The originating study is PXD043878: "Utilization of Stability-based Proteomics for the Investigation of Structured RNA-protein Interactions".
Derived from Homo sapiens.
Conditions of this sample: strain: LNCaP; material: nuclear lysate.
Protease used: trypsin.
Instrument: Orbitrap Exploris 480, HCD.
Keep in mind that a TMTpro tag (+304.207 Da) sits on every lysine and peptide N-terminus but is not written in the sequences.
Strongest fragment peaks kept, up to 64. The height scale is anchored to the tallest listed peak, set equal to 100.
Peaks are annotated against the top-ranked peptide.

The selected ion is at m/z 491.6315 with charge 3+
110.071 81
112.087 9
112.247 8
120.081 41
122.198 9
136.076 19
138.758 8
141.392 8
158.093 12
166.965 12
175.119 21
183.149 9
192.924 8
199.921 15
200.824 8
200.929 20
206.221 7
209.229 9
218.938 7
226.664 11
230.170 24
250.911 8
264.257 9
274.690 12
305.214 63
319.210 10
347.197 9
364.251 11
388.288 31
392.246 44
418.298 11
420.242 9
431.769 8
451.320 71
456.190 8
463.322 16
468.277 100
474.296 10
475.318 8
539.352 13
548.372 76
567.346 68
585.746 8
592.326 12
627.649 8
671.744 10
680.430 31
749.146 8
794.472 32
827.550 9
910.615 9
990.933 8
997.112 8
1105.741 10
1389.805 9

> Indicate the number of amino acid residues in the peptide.
7 residues long.

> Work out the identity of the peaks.
y1 at 451.320, y2 at 548.372, y2 2+ at 274.690, b1 at 468.277, b2 at 567.346, b3 at 680.430, b4 at 794.472, a2 at 539.352, Y immonium at 136.076, intact tag at 305.214

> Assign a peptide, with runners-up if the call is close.
YVINMPK (prob. 0.99)